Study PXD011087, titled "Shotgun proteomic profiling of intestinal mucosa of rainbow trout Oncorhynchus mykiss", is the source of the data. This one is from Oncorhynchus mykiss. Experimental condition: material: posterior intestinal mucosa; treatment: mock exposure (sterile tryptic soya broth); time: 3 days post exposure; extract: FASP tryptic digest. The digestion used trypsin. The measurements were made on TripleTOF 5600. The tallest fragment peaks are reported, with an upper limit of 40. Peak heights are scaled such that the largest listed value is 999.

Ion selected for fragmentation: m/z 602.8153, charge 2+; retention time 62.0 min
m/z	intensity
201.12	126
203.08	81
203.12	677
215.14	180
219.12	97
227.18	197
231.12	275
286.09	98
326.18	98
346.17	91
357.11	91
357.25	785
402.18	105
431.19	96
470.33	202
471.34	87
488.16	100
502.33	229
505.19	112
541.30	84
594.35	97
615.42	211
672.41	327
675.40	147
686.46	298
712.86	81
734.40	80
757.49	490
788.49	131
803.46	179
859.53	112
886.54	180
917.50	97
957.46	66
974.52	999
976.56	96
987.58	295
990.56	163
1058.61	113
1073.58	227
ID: MVGNMAMLPLK - firm
PTMs: none; Bonds covered: 7 of 10; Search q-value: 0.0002; Residues whose order the peaks leave open: A6-M7, P9-K11
Assigned peaks:
  203.08 int MA
  203.12 a_2
  231.12 b_2
  357.25 y_3
  402.18 b_4
  470.33 y_4
  672.41 y_6
  803.46 y_7
  917.50 y_8
  974.52 y_9
  1073.58 y_10